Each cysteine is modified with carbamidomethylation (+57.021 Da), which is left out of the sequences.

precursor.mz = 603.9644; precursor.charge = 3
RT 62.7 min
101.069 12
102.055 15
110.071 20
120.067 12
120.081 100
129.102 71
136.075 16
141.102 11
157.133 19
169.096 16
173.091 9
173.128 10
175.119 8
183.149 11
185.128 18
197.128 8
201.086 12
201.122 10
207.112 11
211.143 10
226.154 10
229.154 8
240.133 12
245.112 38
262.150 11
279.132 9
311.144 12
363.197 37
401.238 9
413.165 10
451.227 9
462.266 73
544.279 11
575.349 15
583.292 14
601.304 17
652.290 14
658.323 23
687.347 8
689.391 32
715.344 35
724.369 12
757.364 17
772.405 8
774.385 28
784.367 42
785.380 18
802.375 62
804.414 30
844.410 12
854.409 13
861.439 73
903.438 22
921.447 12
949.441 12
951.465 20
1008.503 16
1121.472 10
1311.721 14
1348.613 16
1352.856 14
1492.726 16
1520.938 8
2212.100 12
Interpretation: RSVGGSGGGSFGDNLVTRS - high
Calculated mass: 1808.8765 Da | Precursor error: -2.9 ppm | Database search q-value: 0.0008 | Residues whose order the peaks leave open: R1-S6, R18-S19
Ions assigned: 120.08 (imm(F)); 173.13 (internal VT-CO); 201.12 (internal VT); 262.15 (y2); 363.20 (y3); 462.27 (y4); 544.28 (b6); 575.35 (y5); 583.29 (b7-H2O); 601.30 (b7); 658.32 (b8); 687.35 (a9); 689.39 (y6); 715.34 (b9); 774.39 (a10); 784.37 (b10-H2O); 802.38 (b10); 804.41 (y7); 844.41 (y8-NH3); 861.44 (y8); 921.45 (a11); 949.44 (b11); 1008.50 (y9); 1121.47 (b13); 1348.61 (b15)

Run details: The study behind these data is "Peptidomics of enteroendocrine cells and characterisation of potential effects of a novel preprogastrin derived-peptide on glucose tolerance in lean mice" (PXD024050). Sample from Mus musculus. Take into account that no protease digestion was applied to these peptides. The mass spectrometer was Q Exactive.